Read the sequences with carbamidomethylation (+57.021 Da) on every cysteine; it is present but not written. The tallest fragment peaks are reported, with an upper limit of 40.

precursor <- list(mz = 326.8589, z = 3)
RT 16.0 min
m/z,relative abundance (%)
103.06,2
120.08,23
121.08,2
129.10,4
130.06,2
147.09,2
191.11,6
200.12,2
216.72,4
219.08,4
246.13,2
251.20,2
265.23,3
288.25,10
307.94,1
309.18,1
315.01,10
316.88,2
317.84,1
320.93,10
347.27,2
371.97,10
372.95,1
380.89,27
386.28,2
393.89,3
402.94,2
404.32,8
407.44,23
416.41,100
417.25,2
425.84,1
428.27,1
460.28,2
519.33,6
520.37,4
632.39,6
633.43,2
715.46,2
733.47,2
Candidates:
1) FAKIDGTVK 0.99
Modified residues: none | Chemical formula: C45H75N11O13 | Calculated monoisotopic mass: 977.5546 Da | Bonds covered: 6 of 8 | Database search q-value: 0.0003 | Protein: Large ribosomal subunit protein bL27 (rpmA, P05657) | Residues: 68-76 | Stretches of unproven order: K3-I4, G6-T7
Peak assignments: 147.09 is y1, 246.13 is y2, 404.32 is y4, 519.33 is y5, 380.89 is y7^2, 416.41 is y8^2, 219.08 is b2, 288.25 is b5^2, 733.47 is b7, 129.10 is y1-H2O, 371.97 is y7-H2O^2, 407.44 is y8-H2O^2, 191.11 is a2, 320.93 is parent-H2O^3, 120.08 is imm. F

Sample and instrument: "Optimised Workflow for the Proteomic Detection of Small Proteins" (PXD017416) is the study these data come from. The sample material stems from Bacillus subtilis subsp. subtilis str. 168. Sample conditions: strain: 168 trp+; material: cells (intracellular proteins); extract: Arg-C digest; method: LTQ Orbitrap Elite, CID. The method of fragmentation was CID. Fragment m/z values are accurate only to about 0.5.